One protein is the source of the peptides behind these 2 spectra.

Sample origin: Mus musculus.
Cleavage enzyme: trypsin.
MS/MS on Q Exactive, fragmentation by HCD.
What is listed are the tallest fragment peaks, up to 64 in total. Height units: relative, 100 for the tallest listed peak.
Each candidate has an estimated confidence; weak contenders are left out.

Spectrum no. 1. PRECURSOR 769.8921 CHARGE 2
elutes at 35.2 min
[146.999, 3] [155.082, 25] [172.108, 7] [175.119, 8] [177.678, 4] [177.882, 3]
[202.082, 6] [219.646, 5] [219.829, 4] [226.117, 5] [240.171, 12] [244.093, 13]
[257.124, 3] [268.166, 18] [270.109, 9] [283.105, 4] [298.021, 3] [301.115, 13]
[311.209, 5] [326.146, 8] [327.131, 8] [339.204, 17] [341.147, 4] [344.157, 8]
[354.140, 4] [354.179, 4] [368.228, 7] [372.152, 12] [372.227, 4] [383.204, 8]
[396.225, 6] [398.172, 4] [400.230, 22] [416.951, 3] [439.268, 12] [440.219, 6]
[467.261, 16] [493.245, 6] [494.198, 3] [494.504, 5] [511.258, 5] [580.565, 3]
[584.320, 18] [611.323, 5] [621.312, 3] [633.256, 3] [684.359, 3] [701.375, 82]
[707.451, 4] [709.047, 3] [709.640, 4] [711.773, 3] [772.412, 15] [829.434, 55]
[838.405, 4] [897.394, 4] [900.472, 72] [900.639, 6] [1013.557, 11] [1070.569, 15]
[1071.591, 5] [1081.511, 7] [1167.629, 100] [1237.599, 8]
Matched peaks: 155.082 = internal PG, 175.119 = y1, 226.117 = internal GAP, 244.093 = b3, 268.166 = internal PGI, 283.105 = b4-H2O, 301.115 = b4, 339.204 = internal APGI, 341.147 = internal N[Deamidated]GAP, 344.157 = a5, 354.140 = b5-H2O, 372.152 = b5, 383.204 = y4-NH3, 396.225 = internal PGIAG, 400.230 = y4, 467.261 = internal PGIAGA, 584.320 = y13++, 611.323 = y14-NH3++, 701.375 = y7, 772.412 = y8, 829.434 = y9, 838.405 = b11, 900.472 = y10, 1013.557 = y11, 1070.569 = y12, 1167.629 = y13
Peptide call: GAN[Deamidated]GAPGIAGAPGFPGAR, 0.98

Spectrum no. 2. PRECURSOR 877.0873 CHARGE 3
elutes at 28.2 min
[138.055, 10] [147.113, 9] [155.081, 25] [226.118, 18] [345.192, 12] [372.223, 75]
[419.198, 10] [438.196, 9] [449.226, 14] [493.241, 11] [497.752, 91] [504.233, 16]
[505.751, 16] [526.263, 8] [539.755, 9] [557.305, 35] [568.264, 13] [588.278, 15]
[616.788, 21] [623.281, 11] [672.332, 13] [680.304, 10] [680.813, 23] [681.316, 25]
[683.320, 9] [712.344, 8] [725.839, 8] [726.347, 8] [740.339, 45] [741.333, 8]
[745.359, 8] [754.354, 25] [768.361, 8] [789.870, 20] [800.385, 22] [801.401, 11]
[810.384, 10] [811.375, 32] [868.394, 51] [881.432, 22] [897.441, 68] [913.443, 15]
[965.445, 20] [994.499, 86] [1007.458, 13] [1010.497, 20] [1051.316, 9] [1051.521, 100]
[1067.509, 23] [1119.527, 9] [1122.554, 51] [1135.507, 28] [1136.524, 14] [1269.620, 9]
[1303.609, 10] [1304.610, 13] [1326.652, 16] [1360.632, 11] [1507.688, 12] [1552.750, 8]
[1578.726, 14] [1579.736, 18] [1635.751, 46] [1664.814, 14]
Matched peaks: 147.113 = y1, 155.081 = internal PG, 226.118 = b3, 372.223 = y4, 438.196 = internal PPGAD, 449.226 = y10++, 493.241 = internal PP[Oxidation]GPAG, 497.752 = y11++, 526.263 = y12++, 539.755 = b12++, 557.305 = y6, 568.264 = b13++, 616.788 = b14++, 672.332 = y7, 680.813 = b16++, 681.316 = b16++ 13C, 726.347 = y8-NH3, 740.339 = b8, 745.359 = b17-H2O++, 754.354 = b17++, 789.870 = b18++, 800.385 = y9, 811.375 = b9, 868.394 = b10, 881.432 = y20++, 897.441 = y10, 965.445 = b11, 994.499 = y11, 1051.521 = y12, 1122.554 = y13, 1135.507 = b13, 1269.620 = y14, 1303.609 = b15, 1304.610 = b15 13C, 1326.652 = y15, 1360.632 = b16, 1507.688 = b17, 1578.726 = b18, 1579.736 = b18 13C, 1635.751 = b19, 1664.814 = y19
Peptide call: GAPGDRGEAGPP[Oxidation]GPAGFAGPPGADGQPGAK, 0.90

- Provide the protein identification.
  Collagen alpha-1(I) chain (Col1a1, P11087).

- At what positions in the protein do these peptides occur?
  GANGAPGIAGAPGFPGAR (387-404), GAPGDRGEAGPPGPAGFAGPPGADGQPGAK (786-815).

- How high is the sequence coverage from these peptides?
  48 of 1453 residues, which is 3%.